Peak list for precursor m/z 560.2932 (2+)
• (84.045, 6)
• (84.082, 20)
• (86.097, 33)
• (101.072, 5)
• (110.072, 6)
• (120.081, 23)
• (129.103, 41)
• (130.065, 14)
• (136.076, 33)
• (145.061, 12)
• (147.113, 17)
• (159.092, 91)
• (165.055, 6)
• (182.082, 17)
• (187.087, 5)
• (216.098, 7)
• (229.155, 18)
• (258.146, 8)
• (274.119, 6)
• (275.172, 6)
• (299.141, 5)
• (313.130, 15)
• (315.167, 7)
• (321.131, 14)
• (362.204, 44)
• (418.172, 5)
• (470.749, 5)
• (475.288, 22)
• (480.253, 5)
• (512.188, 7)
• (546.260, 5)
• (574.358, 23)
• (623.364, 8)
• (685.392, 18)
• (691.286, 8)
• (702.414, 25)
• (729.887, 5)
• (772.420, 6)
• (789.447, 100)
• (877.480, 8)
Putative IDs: {"GSWSQVLSQK": "99%"}
Mods: none
Mass error: -0.2 ppm
Cleavages seen: 8 of 9
Protein match: tRNA (cytidine(32)/guanosine(34)-2'-O)-methyltransferase (FTSJ1, Q9UET6)
Position in protein: 53-62
Protein's organism: Homo sapiens
Neutral mass: 1118.572 Da
Residues the ladder does not order: G1-S2
Explained peaks:
- 84.045: imm. Q-NH3
- 84.082: imm. K-NH3
- 86.097: imm. L/I
- 101.072: imm. Q
- 129.103: y1-H2O+
- 145.061: b2+
- 147.113: y1+
- 159.092: imm. W
- 216.098: SQ internal
- 258.146: y2-NH3+
- 274.119: SW internal
- 275.172: y2+
- 313.130: b3-H2O+
- 315.167: SQV internal
- 362.204: y3+
- 418.172: b4+
- 475.288: y4+
- 574.358: y5+
- 685.392: y6-NH3+
- 702.414: y6+
- 772.420: y7-NH3+
- 789.447: y7+

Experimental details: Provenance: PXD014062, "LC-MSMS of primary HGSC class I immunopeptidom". Source species: Homo sapiens. Sample details: material: ovarian tumor tissue; clinical group: high-grade serous ovarian carcinoma; extract: MHC class I immunoprecipitated peptides (W6/32). There was no protease digestion in this experiment. The data come from Q Exactive HF.